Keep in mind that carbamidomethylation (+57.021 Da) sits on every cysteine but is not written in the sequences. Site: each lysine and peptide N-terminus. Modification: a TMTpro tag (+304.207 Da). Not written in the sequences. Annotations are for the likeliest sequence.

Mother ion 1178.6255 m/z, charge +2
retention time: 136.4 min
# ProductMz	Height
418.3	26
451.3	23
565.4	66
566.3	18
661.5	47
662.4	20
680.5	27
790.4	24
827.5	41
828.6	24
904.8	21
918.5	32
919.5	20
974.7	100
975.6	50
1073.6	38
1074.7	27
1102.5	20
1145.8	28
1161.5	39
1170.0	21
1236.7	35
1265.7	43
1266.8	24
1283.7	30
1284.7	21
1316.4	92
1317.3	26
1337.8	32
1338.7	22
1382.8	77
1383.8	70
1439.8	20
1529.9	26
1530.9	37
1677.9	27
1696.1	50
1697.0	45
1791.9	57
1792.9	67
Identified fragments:
* 451.3 = y1+ +K
* 565.4 = y2+ +N
* 680.5 = y3+ +D
* 827.5 = y4+ +F
* 974.7 = y5+ +F
* 1073.6 = y6+ +V
* 1236.7 = y7+ +Y
* 1337.8 = y8+ +T
* 1696.1 = y11+ +EQT
* 418.3 = b1+ +I
* 661.5 = b3+ +QD
* 790.4 = b4+ +E
* 918.5 = b5+ +Q
* 1283.7 = b8+ +TTY
* 1382.8 = b9+ +V
* 1529.9 = b10+ +F
* 1791.9 = b12+ +FD
* 1677.9 = y11-H2O+
* 1102.5 = b7-H2O+
* 1265.7 = b8-H2O+
* 566.3 = y2+ M+1
* 662.4 = b3+ M+1
* 828.6 = y4+ M+1
* 919.5 = b5+ M+1
* 975.6 = y5+ M+1
* 1074.7 = y6+ M+1
* 1284.7 = b8+ M+1
* 1338.7 = y8+ M+1
* 1383.8 = b9+ M+1
* 1697.0 = y11+ M+1
* 1792.9 = b12+ M+1
First choice: IQDEQTTYVFFDNK
Chance of being right: 99%
Molecular formula: C95[13C]14H164N20[15N]4O33
Precursor mass error: +5.1 ppm
Bonds covered: 12 of 13
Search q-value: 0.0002
Species: Homo sapiens
Observed mass: 2355.236 Da
Residues whose order the peaks leave open: Q2-D3

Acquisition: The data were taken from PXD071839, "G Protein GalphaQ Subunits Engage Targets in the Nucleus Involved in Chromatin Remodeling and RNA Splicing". Organism(s): Homo sapiens. Experimental condition: strain: HEK293A; material: cells; extract: streptavidin pulldown of biotinylated proteins; multiplexed conditions: Galphaq(Q209L)-TurboID, Galphaq(wild type)-TurboID, TurboID-CaaX control. Digestion of the proteins employed trypsin. The mass spectrometer used was Orbitrap Fusion, with CID as the fragmentation method. Fragments were measured at unit resolution, so match them within 0.5 m/z.